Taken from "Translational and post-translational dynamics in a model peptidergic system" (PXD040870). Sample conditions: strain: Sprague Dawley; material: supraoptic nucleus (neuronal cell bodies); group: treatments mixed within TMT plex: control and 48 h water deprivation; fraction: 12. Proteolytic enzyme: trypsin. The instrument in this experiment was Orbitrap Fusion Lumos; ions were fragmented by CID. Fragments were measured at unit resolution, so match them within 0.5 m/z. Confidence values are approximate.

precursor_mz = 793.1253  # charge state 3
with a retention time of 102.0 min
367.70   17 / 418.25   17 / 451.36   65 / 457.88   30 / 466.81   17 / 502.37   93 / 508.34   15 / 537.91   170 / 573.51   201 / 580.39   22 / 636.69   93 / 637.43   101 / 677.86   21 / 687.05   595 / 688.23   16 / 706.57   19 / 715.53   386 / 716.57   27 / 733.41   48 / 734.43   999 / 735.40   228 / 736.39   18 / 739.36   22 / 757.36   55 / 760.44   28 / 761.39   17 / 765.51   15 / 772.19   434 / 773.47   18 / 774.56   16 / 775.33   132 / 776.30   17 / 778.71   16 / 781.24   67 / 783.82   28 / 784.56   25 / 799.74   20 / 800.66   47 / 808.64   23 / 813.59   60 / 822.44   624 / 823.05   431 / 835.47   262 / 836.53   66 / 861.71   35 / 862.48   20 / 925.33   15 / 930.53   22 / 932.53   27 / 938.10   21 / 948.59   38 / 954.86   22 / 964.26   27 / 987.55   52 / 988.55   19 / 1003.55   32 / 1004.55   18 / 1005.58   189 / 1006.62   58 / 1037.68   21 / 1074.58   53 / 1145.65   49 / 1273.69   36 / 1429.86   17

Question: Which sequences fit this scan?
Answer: [TMTpro]-ELNVTAAAAQVGLTPGEK[TMTpro]
Probability correct: 99%

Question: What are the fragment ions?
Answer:
- y1, 451.36
- b7++, 502.37
- b8++, 537.91
- b9++, 573.51
- y2, 580.39
- y3 or b10++, 637.43
- b11-H2O++, 677.86
- b11++, 687.05
- b12++, 715.53
- y4, 734.43
- y4 isotope, 735.40
- b4, 760.44
- b4 isotope, 761.39
- b13++, 772.19
- b14-H2O++, 813.59
- b14++, 822.44
- y5, 835.47
- y5 isotope, 836.53
- y6-H2O, 930.53
- b6, 932.53
- y6, 948.59
- y7-H2O, 987.55
- y7-H2O isotope, 988.55
- b7, 1003.55
- b7 isotope, 1004.55
- y7, 1005.58
- y7 isotope, 1006.62
- b8, 1074.58
- b9, 1145.65
- b10, 1273.69
- b12, 1429.86